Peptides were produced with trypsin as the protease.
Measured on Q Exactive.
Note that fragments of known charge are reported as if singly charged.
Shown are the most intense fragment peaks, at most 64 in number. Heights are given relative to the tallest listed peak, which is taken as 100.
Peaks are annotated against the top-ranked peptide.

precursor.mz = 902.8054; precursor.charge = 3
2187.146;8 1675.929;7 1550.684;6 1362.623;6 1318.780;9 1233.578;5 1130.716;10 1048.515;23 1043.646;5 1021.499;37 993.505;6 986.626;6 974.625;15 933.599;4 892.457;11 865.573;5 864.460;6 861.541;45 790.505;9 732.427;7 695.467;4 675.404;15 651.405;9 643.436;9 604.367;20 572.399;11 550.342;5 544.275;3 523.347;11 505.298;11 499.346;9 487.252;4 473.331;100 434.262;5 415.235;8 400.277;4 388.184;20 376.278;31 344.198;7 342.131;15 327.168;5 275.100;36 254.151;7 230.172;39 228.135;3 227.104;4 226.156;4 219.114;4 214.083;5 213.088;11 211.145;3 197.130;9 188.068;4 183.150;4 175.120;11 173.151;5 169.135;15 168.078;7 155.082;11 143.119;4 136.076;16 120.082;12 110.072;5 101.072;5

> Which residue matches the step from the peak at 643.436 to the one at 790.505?
Gap of 147.069 observed, consistent with residue mass 147.068 for phenylalanine (F).

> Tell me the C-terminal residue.
K = lysine.

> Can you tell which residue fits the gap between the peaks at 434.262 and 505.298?
For a gap of 71.036, the match is alanine (A), with residue mass 71.037.

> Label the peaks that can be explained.
  376.278 y1
  473.331 y2
  572.399 y3
  643.436 y4
  790.505 y5
  986.626 y7
  1043.646 y8
  434.262 b2
  505.298 b3
  604.367 b4
  675.404 b5
  732.427 b6
  892.457 b7
  1021.499 b8
  1233.578 b10
  1362.623 b11
  1550.684 b13
  864.460 a7
  993.505 a8
  155.082 internal GP
  169.135 internal PV-CO
  197.130 internal PV
  213.088 internal PD
  219.114 internal FA
  227.104 internal EP
  228.135 internal VAG
  254.151 internal GPV
  342.131 internal EPD
  344.198 internal PVF
  415.235 internal PVFA
  120.082 imm(F)
  230.172 tag ion

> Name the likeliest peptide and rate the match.
(tmt)-GFAVAGC(cam)EPDEMGIGPVFAVPK(tmt)
Certainty: almost certain
Not ruled out: none found